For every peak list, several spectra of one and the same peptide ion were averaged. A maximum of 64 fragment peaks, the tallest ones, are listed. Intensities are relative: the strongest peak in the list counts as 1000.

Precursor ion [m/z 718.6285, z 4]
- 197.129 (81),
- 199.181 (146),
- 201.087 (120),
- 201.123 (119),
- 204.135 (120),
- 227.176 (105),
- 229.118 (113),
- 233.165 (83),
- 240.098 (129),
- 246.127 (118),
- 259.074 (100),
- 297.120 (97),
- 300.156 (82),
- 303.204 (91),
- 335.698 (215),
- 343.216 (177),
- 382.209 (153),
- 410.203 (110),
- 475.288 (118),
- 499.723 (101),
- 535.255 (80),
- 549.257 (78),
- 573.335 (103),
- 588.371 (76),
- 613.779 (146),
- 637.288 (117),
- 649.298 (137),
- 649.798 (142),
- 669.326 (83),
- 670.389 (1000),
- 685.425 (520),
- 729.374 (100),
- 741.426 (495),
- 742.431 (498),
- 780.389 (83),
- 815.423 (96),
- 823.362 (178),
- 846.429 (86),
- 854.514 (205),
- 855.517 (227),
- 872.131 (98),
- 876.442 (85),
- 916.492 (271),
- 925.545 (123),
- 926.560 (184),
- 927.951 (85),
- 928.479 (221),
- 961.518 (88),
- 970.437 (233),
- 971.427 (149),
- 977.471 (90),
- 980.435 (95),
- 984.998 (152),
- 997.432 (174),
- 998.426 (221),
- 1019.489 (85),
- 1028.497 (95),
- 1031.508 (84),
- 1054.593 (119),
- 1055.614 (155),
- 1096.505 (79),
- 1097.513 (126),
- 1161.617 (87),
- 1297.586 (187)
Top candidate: EQGIAEFKLPDRVEC[Carbamidomethyl]VDSLPLTAVGK (very likely, 90%)
Modified residues: carbamidomethylation on C15; Molecular formula: C126H207N33O41S; Theoretical neutral mass: 2870.4848 Da; Explained intensity: 20%; Cleavages seen: 8 of 25
Fragment matches: y2 (204.135); y3 (303.204); y5 (475.288); y6 (588.371); y7 (685.425); y7^2 (343.216); y17^2 (928.479); y22^3 (815.423); y24^3 (872.131); b2-H2O (240.098); b3-H2O (297.120); b4-H2O (410.203); b16-NH3^2 (927.951); b18-H2O^2 (1028.497)

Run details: The material is from Escherichia coli. The technique used to fragment the peptides was HCD.